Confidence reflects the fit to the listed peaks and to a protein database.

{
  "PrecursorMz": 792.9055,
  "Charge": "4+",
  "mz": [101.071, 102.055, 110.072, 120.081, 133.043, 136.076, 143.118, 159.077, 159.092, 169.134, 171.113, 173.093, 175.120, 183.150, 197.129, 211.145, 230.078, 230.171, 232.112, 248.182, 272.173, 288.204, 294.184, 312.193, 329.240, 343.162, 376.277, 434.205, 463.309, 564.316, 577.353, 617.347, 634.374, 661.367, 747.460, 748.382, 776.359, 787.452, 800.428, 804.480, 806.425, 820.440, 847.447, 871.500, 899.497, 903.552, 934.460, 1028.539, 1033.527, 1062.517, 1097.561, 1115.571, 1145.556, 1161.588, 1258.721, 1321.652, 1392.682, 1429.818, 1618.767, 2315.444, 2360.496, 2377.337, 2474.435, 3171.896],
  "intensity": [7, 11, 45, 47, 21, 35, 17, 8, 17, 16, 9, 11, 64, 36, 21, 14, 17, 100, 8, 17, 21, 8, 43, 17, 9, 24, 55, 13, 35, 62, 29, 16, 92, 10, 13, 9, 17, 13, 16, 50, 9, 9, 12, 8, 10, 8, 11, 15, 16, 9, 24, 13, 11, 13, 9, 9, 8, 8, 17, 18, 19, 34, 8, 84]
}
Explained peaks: 376.277: y1 +K[TMT6plex], 463.309: y2 +S, 577.353: y3 +N, 634.374: y4 +G, 747.460: y5 +L, 804.480: y6 +G, 903.552: y7 +V, 197.129: b2 +VP, 661.367: b6, 847.447: b7 +W, 1033.527: b8 +W, 1161.588: b9 +Q, 617.347: y4-17, 787.452: y6-17, 1618.767: b14-18, 169.134: a2, 294.184: internal PIT-18, 312.193: internal PIT, 343.162: internal TGSP, 748.382: internal PVLDHW, 101.071: imm. Q, 102.055: imm. E, 110.072: imm. H, 133.043: imm. C(cam), 159.092: imm. W, 230.171: intact tag
Peptide: VPVLDHWWQTETGSPITASC[Carbamidomethyl]VGLGNSK[TMT6plex] (fairly high, 90%)
Mass error: +0.5 ppm
Cleavages seen: 12 of 26
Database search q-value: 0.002
Protein's organism: Homo sapiens
Measured neutral mass: 3167.593 Da
Residues the ladder does not order: V1-P2, V3-H6, T10-C20

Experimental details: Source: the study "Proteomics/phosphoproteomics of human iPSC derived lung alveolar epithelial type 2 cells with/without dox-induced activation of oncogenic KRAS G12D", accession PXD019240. The sample was prepared from Homo sapiens. Experimental condition: strain: iPSC line with NKX2-1 GFP and SFTPC tdTomato reporters; material: iPSC-derived alveolar epithelial type 2 cells; genotype: doxycycline-inducible KRAS G12D in AAVS1; extract: whole proteome; tmt mix: doxycycline vs vehicle. Proteins were digested with trypsin. What were the spectra measured on? Q Exactive HF-X. Fragment m/z values are singly charged equivalents where a charge could be assigned, and as recorded otherwise.